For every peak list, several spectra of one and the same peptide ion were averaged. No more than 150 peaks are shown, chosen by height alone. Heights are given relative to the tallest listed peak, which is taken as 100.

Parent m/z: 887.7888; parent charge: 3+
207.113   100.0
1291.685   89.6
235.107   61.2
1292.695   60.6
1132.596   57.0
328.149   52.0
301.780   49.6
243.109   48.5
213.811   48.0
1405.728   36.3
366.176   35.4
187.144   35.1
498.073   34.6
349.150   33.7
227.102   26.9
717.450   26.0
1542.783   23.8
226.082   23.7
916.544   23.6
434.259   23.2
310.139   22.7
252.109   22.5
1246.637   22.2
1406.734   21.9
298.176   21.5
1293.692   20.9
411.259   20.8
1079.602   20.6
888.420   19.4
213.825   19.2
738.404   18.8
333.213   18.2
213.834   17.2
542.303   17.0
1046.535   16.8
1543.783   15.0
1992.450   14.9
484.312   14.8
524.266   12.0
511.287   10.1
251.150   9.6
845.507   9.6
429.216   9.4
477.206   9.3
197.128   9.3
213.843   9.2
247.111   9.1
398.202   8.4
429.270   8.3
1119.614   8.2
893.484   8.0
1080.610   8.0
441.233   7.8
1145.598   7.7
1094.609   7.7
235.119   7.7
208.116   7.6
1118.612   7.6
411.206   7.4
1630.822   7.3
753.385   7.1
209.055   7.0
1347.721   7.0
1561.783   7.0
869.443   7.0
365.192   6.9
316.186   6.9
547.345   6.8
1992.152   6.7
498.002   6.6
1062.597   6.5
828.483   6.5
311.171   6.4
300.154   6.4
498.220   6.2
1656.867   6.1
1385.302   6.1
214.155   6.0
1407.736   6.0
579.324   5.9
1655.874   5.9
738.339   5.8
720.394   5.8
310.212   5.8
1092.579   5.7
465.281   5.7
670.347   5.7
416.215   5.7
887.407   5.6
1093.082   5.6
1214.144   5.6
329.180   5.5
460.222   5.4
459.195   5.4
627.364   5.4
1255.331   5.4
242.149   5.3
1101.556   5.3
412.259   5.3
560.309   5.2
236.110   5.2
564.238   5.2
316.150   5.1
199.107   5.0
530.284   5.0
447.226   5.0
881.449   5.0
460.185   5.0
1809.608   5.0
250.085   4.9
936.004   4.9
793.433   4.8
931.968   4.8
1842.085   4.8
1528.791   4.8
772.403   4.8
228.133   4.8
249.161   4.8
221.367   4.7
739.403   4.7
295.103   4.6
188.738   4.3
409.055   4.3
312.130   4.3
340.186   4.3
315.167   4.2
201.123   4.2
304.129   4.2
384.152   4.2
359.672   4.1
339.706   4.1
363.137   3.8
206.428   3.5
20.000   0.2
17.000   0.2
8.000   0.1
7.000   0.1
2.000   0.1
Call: YANQSN[Deamidated]ITIIHNPDYAQGLLTSVK, 0.95
Share of listed intensity explained: 38% | Cleavages seen: 15 of 23 | From protein: Molybdenum cofactor cytidylyltransferase (mocA, Q46810) | Position in protein: 61-84 | Taxon: Escherichia coli | Stretches of unproven order: Y1-A2, N6-I9, P13-D14, G18-L19, S22-K24
Fragment matches:
- 333.213: y3
- 434.259: y4
- 547.345: y5
- 717.450: y7
- 845.507: y8
- 916.544: y9
- 1079.602: y10
- 1291.685: y12
- 1405.728: y13
- 1542.783: y14
- 1655.874: y15
- 235.107: b2
- 349.150: b3
- 477.206: b4
- 564.238: b5
- 316.186: y3-NH3
- 828.483: y8-NH3
- 459.195: b4-H2O
- 460.185: b4-NH3
- 1101.556: b10-H2O
- 207.113: a2
- 316.150: internal-SN[Deamidated]I
- 365.192: internal-IHN
- 412.259: internal-QGLL
- 465.281: internal-TIIH
- 208.116: a2 iso1
- 236.110: b2 iso1
- 1080.610: y10 iso1
- 1292.695: y12 iso1
- 1293.692: y12 iso2
- 1406.734: y13 iso1
- 1407.736: y13 iso2
- 1543.783: y14 iso1
- 1656.867: y15 iso1

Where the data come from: The sample under study is from Escherichia coli. Fragmented using HCD.